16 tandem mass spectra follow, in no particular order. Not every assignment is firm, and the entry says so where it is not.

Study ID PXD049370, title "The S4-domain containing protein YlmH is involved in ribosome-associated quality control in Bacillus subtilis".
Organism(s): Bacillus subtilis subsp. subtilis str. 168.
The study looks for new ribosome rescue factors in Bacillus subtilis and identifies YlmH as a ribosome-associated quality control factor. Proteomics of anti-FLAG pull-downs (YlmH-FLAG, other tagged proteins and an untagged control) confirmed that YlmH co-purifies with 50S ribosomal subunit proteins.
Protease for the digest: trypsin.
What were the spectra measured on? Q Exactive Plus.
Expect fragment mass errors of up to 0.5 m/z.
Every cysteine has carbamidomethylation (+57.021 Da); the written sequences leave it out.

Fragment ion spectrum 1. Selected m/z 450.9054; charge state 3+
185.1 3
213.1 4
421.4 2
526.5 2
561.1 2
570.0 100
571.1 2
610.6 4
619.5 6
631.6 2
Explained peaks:
570.0	y9(2+)
619.5	y10(2+) +V
213.1	b2 +LV
610.6	y10-H2O(2+)
185.1	a2
Peptide: LVSVNRDEYQK
Assignment confidence: 90%
Modifications: none
Molecular formula: C58H95N17O20
Backbone bonds with an ion: 2 of 10
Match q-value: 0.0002
Precursor neutral mass: 1349.694 Da

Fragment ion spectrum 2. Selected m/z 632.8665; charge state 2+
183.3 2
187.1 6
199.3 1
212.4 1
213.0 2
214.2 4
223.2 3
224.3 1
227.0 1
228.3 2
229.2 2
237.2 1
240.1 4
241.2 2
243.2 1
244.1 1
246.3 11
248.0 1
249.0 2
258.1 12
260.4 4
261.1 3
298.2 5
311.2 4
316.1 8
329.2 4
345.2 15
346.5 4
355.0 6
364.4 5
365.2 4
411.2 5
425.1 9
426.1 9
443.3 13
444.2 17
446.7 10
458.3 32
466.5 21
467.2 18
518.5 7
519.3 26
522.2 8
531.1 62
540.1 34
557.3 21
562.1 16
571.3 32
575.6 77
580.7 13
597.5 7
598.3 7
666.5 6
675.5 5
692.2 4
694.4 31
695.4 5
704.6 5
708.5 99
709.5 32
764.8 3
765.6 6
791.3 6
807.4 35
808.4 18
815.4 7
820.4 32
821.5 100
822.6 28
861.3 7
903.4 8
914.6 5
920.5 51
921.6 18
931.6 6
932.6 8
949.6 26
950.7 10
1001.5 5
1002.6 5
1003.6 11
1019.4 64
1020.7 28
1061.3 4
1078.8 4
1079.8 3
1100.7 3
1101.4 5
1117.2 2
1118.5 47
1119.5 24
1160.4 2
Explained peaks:
246.3	y2 +VK
345.2	y3 +V
458.3	y4 +I
571.3	y5 +I
708.5	y6 +H
821.5	y7 +L
949.6	y8 +Q
1078.8	y9 +E
540.1	y9(2+)
575.6	y10(2+) +A
187.1	b2 +DA
316.1	b3 +E
444.2	b4 +Q
557.3	b5 +L
694.4	b6 +H
807.4	b7 +I
920.5	b8 +I
1019.4	b9 +V
1118.5	b10 +V
228.3	y2-H2O
931.6	y8-H2O
932.6	y8-NH3
298.2	b3-H2O
903.4	b8-NH3
1001.5	b9-H2O
1100.7	b10-H2O
695.4	b6+i
709.5	y6+i
808.4	b7+i
822.6	y7+i
921.6	b8+i
950.7	y8+i
1079.8	y9+i
1119.5	b10+i
Peptide: DAEQLHIIVVK
Assignment confidence: 99%
Modifications: none
Molecular formula: C57H97N15O17
Backbone bonds with an ion: 10 of 10
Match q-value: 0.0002
Precursor neutral mass: 1263.718 Da

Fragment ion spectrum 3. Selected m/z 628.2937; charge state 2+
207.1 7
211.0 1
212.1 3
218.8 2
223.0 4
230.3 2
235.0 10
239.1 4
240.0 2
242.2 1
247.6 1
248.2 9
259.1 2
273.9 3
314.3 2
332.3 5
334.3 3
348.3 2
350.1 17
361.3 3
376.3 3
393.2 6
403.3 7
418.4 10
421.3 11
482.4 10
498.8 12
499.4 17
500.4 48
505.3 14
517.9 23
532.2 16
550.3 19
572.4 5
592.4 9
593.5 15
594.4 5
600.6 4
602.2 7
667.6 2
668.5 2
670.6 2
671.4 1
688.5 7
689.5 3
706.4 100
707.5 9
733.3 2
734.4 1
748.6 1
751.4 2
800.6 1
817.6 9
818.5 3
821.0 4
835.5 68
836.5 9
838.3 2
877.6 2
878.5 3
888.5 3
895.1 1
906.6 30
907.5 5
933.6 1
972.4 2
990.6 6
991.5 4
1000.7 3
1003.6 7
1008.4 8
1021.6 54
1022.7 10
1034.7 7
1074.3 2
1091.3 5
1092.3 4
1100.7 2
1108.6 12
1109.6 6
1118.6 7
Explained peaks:
248.2	y2 +TK
361.3	y3 +L
505.3	y5 +SG
706.4	y7 +SN
835.5	y8 +E
906.6	y9 +A
1021.6	y10 +D
1108.6	y11 +S
235.0	b2 +FS
350.1	b3 +D
421.3	b4 +A
550.3	b5 +E
751.4	b7 +SN
838.3	b8 +S
1008.4	b10 +GL
688.5	y7-H2O
817.6	y8-H2O
888.5	y9-H2O
1003.6	y10-H2O
332.3	b3-H2O
403.3	b4-H2O
532.2	b5-H2O
878.5	b9-NH3
990.6	b10-H2O
207.1	a2
393.2	a4
418.4	y4 or y8(2+)
707.5	y7+i
836.5	y8+i
907.5	y9+i
1022.7	y10+i
Peptide: FSDAESNSGLTK
Assignment confidence: 99%
Modifications: none
Molecular formula: C52H82N14O22
Backbone bonds with an ion: 9 of 11
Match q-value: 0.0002
Precursor neutral mass: 1254.573 Da

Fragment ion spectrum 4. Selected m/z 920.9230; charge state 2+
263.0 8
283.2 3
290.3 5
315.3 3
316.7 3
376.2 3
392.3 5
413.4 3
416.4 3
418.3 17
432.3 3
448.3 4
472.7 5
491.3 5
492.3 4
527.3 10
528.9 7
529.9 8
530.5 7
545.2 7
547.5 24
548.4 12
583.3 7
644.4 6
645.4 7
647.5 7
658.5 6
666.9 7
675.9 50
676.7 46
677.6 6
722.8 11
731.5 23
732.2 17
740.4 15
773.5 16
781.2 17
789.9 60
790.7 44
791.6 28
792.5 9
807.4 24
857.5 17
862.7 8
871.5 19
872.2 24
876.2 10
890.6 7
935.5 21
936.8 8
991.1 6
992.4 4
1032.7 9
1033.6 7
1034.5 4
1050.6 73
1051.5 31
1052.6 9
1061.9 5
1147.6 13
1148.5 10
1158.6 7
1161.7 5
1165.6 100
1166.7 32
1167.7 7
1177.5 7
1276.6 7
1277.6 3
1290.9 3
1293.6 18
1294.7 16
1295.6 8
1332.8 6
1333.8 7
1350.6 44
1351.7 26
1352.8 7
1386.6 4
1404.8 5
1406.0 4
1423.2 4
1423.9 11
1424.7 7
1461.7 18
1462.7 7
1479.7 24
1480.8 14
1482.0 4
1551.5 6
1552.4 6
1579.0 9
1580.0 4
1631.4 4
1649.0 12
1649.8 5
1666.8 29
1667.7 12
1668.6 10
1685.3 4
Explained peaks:
290.3	y2 +DR
418.3	y3 +K
547.5	y4 +E
807.4	y6 +ME
935.5	y7 +Q
1050.6	y8 +D
1293.6	y10 +KD
647.5	y10(2+)
1350.6	y11 +G
675.9	y11(2+)
1479.7	y12 +E
740.4	y12(2+)
1579.0	y13 +V
789.9	y13(2+)
871.5	y14(2+) +Y
491.3	b4
1423.9	b12
1666.8	b14 +KD
1333.8	y11-NH3
1461.7	y12-H2O
731.5	y12-H2O(2+)
773.5	b7-H2O
1649.0	b14-H2O
676.7	b6 or y5
1147.6	b10-H2O or y9-H2O
1165.6	y9 or b10
1051.5	y8+i
1351.7	y11+i
1424.7	b12+i
1480.8	y12+i
1580.0	y13+i
1667.7	b14+i
Peptide: VYVEGKDDQMEEKDR
Assignment confidence: 99%
Modifications: none
Molecular formula: C76H121N21O30S
Backbone bonds with an ion: 12 of 14
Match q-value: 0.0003
Precursor neutral mass: 1839.831 Da

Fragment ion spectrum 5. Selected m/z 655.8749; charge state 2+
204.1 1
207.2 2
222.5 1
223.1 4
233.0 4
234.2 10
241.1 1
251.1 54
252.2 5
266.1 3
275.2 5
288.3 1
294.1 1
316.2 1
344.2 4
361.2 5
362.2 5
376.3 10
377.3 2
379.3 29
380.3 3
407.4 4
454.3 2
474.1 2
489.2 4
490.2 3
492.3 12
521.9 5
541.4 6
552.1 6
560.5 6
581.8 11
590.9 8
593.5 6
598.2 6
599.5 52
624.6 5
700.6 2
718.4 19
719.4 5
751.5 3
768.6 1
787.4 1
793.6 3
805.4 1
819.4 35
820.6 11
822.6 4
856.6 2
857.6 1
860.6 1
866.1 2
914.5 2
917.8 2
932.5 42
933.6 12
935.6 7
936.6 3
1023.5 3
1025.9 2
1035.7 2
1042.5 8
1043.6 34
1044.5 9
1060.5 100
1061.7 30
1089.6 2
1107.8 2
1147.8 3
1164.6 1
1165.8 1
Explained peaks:
275.2	y3 +AGK
376.3	y4 +T
489.2	y5 +I
560.5	y6 +A
718.4	y8 +AS
819.4	y9 +T
932.5	y10 +L
1060.5	y11 +Q
599.5	y12(2+) +H
251.1	b2 +IH
379.3	b3 +Q
492.3	b4 +L
593.5	b5 +T
751.5	b7 +AS
822.6	b8 +A
935.6	b9 +I
914.5	y10-H2O
1042.5	y11-H2O
1043.6	y11-NH3
233.0	b2-H2O
234.2	b2-NH3
361.2	b3-H2O
223.1	a2
377.3	y4+i
380.3	b3+i
719.4	y8+i
820.6	y9+i
933.6	y10+i
936.6	b9+i
1044.5	y11-NH3+i
1061.7	y11+i
Peptide: IHQLTASAITAGK
Assignment confidence: 99%
Modifications: none
Molecular formula: C57H99N17O18
Backbone bonds with an ion: 9 of 12
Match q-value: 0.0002
Precursor neutral mass: 1309.735 Da

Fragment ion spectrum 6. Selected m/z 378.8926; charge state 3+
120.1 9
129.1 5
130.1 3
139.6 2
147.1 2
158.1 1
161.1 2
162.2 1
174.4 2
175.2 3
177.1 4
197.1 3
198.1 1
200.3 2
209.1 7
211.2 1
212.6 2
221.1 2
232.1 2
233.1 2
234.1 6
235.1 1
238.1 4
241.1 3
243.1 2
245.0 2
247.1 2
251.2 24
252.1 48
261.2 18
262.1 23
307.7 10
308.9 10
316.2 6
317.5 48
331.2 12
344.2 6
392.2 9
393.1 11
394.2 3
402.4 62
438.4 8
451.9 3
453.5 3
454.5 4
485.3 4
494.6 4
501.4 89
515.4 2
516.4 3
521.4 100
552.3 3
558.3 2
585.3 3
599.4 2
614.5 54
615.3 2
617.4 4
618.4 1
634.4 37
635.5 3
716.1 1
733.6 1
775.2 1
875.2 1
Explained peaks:
147.1	y1 +K
501.4	y4 +IKI
251.2	y4(2+)
393.1	y6(2+) +QR
634.4	b5
317.5	b5(2+)
438.4	b7(2+) +IK
129.1	y1-H2O
635.5	b5+i
Peptide: EGYQRIKIK
Assignment confidence: 75%
Precursor neutral mass: 1133.656 Da

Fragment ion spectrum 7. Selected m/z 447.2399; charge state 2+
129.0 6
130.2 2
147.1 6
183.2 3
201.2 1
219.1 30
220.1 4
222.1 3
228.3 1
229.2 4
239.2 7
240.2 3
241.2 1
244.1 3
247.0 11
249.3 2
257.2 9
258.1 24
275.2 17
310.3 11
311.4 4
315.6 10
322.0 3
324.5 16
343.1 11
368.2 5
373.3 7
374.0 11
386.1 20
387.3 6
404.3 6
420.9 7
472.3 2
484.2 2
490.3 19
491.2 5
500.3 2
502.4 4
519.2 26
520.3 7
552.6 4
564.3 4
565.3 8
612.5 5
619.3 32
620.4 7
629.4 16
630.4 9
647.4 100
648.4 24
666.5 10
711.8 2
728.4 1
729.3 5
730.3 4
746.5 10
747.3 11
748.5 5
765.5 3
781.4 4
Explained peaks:
147.1	y1 +K
275.2	y2 +Q
404.3	y3 +E
519.2	y4 +D
647.4	y5 +K
324.5	y5(2+)
746.5	y6 +V
374.0	y6(2+)
490.3	b4
619.3	b5 +E
310.3	b5(2+)
747.3	b6 +Q
257.2	y2-H2O
258.1	y2-NH3
386.1	y3-H2O
629.4	y5-H2O
728.4	y6-H2O
229.2	b2-H2O
472.3	b4-H2O
219.1	a2
491.2	b4+i
520.3	y4+i
620.4	b5+i
648.4	y5+i
748.5	b6+i
Peptide: FVKDEQK
Assignment confidence: 99%
Modifications: none
Molecular formula: C40H64N10O13
Backbone bonds with an ion: 6 of 6
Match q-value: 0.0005
Precursor neutral mass: 892.465 Da

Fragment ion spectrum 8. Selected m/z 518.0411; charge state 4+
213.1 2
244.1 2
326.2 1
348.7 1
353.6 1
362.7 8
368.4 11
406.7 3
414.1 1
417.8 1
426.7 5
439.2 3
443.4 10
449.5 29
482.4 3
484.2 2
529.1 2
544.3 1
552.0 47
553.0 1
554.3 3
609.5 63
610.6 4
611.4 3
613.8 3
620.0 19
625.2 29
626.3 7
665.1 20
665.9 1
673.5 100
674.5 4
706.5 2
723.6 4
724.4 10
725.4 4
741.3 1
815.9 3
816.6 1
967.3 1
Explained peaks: none made
Peptide: unassigned
Precursor neutral mass: 2068.135 Da

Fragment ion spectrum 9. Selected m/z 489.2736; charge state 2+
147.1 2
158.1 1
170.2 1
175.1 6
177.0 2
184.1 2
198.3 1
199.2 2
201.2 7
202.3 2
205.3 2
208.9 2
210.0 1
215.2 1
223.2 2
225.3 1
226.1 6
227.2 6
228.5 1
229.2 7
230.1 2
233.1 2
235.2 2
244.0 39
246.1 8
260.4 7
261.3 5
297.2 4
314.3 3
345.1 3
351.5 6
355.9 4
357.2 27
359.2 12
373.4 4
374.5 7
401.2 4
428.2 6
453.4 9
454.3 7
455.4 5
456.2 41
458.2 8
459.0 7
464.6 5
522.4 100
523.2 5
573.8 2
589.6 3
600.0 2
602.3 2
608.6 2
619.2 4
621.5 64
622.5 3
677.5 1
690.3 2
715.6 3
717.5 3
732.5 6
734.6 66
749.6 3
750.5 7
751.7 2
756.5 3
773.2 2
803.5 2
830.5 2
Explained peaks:
175.1	y1 +R
246.1	y2 +A
359.2	y3 +L
522.4	y4 +Y
621.5	y5 +V
734.6	y6 +L
244.0	b2 +DQ
357.2	b3 +L
456.2	b4 +V
619.2	b5 +Y
732.5	b6 +L
803.5	b7 +A
229.2	y2-NH3
717.5	y6-NH3
226.1	b2-H2O
227.2	b2-NH3
523.2	y4+i
622.5	y5+i
Peptide: DQLVYLAR
Assignment confidence: 99%
Modifications: none
Molecular formula: C44H72N12O13
Backbone bonds with an ion: 6 of 7
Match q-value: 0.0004
Precursor neutral mass: 976.533 Da

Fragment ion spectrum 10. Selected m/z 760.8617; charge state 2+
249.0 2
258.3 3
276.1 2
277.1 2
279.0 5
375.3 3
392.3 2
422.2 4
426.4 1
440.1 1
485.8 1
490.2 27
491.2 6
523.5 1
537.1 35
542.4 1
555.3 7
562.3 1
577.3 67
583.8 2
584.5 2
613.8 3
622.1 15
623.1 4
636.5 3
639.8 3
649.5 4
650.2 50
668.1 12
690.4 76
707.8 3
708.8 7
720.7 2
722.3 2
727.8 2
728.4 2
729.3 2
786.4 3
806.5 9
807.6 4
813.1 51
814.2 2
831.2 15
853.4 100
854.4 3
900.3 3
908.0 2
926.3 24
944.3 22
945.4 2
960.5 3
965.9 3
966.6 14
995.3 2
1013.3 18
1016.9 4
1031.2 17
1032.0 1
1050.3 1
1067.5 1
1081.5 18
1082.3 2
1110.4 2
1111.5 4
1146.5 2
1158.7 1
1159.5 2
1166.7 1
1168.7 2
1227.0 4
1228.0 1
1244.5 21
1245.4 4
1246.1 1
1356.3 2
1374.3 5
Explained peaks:
375.3	y3 +VEK
490.2	y4 +D
577.3	y5 +S
690.4	y6 +L
853.4	y7 +Y
966.6	y8 +L
1081.5	y9 +D
1244.5	y10 +Y
277.1	b2 +EF
555.3	b4 +YD
668.1	b5 +L
831.2	b6 +Y
944.3	b7 +L
1031.2	b8 +S
1146.5	b9 +D
258.3	y2-H2O
422.2	b3-H2O
537.1	b4-H2O
650.2	b5-H2O
926.3	b7-H2O
1013.3	b8-H2O
491.2	y4+i
854.4	y7+i
945.4	b7+i
1082.3	y9+i
Peptide: EFYDLYLSDVEK
Assignment confidence: 99%
Modifications: none
Molecular formula: C71H101N13O24
Backbone bonds with an ion: 8 of 11
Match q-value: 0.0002
Precursor neutral mass: 1519.709 Da

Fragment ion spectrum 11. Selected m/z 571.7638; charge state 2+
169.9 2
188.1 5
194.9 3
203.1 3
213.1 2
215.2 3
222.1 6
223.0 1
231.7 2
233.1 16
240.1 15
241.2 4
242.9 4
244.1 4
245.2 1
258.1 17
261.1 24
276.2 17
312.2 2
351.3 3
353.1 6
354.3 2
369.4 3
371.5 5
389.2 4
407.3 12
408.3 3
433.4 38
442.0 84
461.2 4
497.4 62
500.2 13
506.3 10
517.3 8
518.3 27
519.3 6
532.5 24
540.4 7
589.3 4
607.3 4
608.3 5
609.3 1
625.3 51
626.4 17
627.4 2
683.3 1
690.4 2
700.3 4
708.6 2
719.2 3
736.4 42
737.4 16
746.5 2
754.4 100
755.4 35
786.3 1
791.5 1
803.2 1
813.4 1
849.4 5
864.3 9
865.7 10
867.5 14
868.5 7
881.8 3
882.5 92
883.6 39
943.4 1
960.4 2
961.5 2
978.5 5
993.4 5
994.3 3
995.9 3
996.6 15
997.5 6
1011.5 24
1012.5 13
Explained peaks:
276.2	y2 +EK
407.3	y3 +M
625.3	y5 +AF
754.4	y6 +E
882.5	y7 +K
442.0	y7(2+)
1011.5	y8 +E
506.3	y8(2+)
261.1	b2 +ME
518.3	b4 +KE
589.3	b5 +A
736.4	b6 +F
867.5	b7 +M
996.6	b8 +E
258.1	y2-H2O
607.3	y5-H2O
608.3	y5-NH3
497.4	y8-H2O(2+)
500.2	b4-H2O
849.4	b7-H2O
978.5	b8-H2O
233.1	a2
408.3	y3+i
519.3	b4+i
609.3	y5-NH3+i
626.4	y5+i
737.4	b6+i
755.4	y6+i
868.5	b7+i
883.6	y7+i
997.5	b8+i
1012.5	y8+i
Peptide: MEKEAFMEK
Assignment confidence: 99%
Modifications: none
Molecular formula: C49H79N11O16S2
Backbone bonds with an ion: 8 of 8
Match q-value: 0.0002
Precursor neutral mass: 1141.513 Da

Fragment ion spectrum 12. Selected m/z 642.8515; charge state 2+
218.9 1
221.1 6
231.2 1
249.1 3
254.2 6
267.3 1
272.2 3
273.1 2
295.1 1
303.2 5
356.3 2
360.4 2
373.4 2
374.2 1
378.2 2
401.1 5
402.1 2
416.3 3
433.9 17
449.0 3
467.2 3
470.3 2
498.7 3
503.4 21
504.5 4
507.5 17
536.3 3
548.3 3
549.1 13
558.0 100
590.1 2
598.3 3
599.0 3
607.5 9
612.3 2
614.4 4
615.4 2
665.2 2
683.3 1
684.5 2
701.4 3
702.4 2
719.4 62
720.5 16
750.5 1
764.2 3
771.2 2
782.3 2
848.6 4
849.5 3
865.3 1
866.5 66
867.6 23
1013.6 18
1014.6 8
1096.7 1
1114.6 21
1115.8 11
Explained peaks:
303.2	y2 +KR
416.3	y3 +L
503.4	y4 +S
719.4	y6 +SE
866.5	y7 +F
433.9	y7(2+)
1013.6	y8 +F
507.5	y8(2+)
1114.6	y9 +T
558.0	y9(2+)
607.5	y10(2+) +V
272.2	b3 +AVT
614.4	y5-H2O
701.4	y6-H2O
848.6	y7-H2O
254.2	b3-H2O
548.3	b5-H2O
504.5	y4+i
720.5	y6+i
867.6	y7+i
1014.6	y8+i
1115.8	y9+i
Peptide: AVTFFSESLKR
Assignment confidence: 99%
Modifications: none
Molecular formula: C59H93N15O17
Backbone bonds with an ion: 8 of 10
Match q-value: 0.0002
Precursor neutral mass: 1283.688 Da

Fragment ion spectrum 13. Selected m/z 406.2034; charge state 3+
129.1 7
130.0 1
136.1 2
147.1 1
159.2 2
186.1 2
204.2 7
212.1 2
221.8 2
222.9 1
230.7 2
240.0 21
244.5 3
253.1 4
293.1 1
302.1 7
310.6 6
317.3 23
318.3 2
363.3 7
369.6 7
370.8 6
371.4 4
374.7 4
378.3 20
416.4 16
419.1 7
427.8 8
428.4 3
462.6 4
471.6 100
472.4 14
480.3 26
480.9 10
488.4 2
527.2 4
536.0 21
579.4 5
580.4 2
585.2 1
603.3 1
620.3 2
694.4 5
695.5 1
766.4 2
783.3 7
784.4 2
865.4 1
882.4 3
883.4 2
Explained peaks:
204.2	y2 +GK
317.3	y3 +I
416.4	y4 +V
579.4	y5 +Y
694.4	y6 +D
480.3	y8(2+) +QH
536.0	b9(2+)
240.0	b2-H2O
310.6	b5-H2O(2+)
783.3	b6-H2O
882.4	b7-H2O
471.6	y8-H2O(2+) or y8-NH3(2+)
580.4	y5+i
695.5	y6+i
784.4	b6-H2O+i
Peptide: [Acetyl]-SQQHDYVIGK
Assignment confidence: 99%
Modifications: acetylation on the N-terminus
Molecular formula: C53H81N15O18
Backbone bonds with an ion: 7 of 9
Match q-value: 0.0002
Precursor neutral mass: 1215.588 Da

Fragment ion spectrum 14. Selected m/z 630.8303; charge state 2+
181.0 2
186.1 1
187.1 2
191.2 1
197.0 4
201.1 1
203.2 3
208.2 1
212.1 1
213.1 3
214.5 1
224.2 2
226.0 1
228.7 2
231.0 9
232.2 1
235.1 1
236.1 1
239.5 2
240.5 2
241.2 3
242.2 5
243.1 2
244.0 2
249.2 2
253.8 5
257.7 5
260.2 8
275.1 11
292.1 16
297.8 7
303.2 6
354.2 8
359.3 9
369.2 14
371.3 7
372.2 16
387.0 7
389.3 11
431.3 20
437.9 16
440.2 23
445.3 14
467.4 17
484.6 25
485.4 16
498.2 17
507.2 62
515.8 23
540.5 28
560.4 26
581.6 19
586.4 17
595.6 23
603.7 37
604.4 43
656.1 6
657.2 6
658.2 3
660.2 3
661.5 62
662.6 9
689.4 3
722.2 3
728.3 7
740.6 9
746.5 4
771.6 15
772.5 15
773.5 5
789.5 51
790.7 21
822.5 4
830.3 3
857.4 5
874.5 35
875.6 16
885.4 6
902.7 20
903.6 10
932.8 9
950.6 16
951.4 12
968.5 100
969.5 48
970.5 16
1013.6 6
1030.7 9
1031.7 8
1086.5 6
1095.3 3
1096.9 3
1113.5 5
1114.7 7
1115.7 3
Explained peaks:
303.2	y2 +KR
431.3	y3 +Q
560.4	y4 +E
661.5	y5 +T
789.5	y6 +Q
902.7	y7 +L
1030.7	y8 +Q
515.8	y8(2+)
359.3	b3 +TEQ
1086.5	b9
1013.6	y8-NH3
213.1	b2-H2O
203.2	a2
662.6	y5+i
790.7	y6+i
903.6	y7+i
Peptide: TEQLQTEQKR
Assignment confidence: 99%
Modifications: none
Molecular formula: C51H89N17O20
Backbone bonds with an ion: 8 of 9
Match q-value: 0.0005
Precursor neutral mass: 1259.646 Da

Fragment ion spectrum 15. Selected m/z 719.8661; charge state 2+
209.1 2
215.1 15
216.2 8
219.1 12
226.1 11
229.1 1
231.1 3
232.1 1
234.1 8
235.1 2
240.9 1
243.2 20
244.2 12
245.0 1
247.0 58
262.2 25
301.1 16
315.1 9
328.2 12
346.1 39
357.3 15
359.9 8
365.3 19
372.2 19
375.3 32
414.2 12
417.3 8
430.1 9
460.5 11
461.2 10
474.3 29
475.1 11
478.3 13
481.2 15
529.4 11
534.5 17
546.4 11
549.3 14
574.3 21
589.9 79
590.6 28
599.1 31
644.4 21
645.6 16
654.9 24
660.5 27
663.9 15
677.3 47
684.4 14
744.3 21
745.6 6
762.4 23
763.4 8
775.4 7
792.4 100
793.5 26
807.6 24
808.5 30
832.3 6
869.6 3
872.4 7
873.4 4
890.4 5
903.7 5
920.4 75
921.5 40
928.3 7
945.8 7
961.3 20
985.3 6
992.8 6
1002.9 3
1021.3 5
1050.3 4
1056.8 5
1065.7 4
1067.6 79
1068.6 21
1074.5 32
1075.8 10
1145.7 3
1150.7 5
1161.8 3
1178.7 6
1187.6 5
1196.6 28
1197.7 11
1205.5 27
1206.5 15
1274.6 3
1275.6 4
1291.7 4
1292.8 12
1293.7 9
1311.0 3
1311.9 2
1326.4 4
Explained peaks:
234.1	y2 +SK
365.3	y3 +M
478.3	y4 +L
549.3	y5 +A
677.3	y6 +Q
792.4	y7 +D
920.4	y8 +K
1067.6	y9 +F
534.5	y9(2+)
1196.6	y10 +E
599.1	y10(2+)
243.2	b2 +LE
372.2	b3 +E
762.4	b6 +FKD
890.4	b7 +Q
961.3	b8 +A
481.2	b8(2+)
1074.5	b9 +L
1205.5	b10 +M
775.4	y7-NH3
1178.7	y10-H2O
589.9	y10-H2O(2+)
744.3	b6-H2O
872.4	b7-H2O
1187.6	b10-H2O
1274.6	b11-H2O
1275.6	b11-NH3
215.1	a2
461.2	y4-NH3 or y8(2+)
763.4	b6+i
793.5	y7+i
921.5	y8+i
1068.6	y9+i
1197.7	y10+i
1206.5	b10+i
Peptide: LEEFKDQALMSK
Assignment confidence: 99%
Modifications: none
Molecular formula: C63H103N15O21S
Backbone bonds with an ion: 9 of 11
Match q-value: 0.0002
Precursor neutral mass: 1437.718 Da

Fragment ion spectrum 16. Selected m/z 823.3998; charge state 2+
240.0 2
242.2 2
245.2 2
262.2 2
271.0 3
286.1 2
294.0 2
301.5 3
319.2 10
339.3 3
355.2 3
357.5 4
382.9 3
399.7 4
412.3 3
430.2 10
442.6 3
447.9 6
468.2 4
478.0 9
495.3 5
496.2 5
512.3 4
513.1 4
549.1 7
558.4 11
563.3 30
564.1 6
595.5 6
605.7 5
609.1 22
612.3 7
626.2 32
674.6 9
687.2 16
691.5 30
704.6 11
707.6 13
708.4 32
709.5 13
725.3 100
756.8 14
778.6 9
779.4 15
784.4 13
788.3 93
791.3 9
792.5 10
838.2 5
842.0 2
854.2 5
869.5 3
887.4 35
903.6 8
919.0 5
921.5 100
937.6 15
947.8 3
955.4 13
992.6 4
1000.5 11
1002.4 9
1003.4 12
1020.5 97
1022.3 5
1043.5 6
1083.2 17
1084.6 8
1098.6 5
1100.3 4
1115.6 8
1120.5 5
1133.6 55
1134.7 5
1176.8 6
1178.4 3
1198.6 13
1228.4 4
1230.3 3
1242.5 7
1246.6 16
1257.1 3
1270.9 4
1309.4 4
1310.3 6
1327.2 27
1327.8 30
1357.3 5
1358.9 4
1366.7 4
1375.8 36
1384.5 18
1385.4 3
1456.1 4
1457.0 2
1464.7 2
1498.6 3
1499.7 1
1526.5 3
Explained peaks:
262.2	y2 +KD
319.2	y3 +G
563.3	y5 +DE
691.5	y6 +Q
921.5	y8 +TE
1020.5	y9 +V
1133.6	y10 +L
1246.6	y11 +L
1375.8	y12 +E
271.0	b3 +NGV
626.2	b6 +ELL
725.3	b7 +V
955.4	b9 +TE
1198.6	b11 +QD
1327.8	b12 +E
1384.5	b13 +G
245.2	y2-NH3
430.2	y4-H2O
1002.4	y9-H2O
1003.4	y9-NH3
1115.6	y10-H2O
558.4	y10-H2O(2+)
495.3	b5-H2O
707.6	b7-H2O
708.4	b7-NH3
937.6	b9-H2O
1366.7	b13-H2O
564.1	y5+i
709.5	b7-NH3+i
1134.7	y10+i
1385.4	b13+i
Peptide: NGVELLVTEQDEGKD
Assignment confidence: 99%
Modifications: none
Molecular formula: C68H112N18O29
Backbone bonds with an ion: 10 of 14
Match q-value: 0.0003
Precursor neutral mass: 1644.785 Da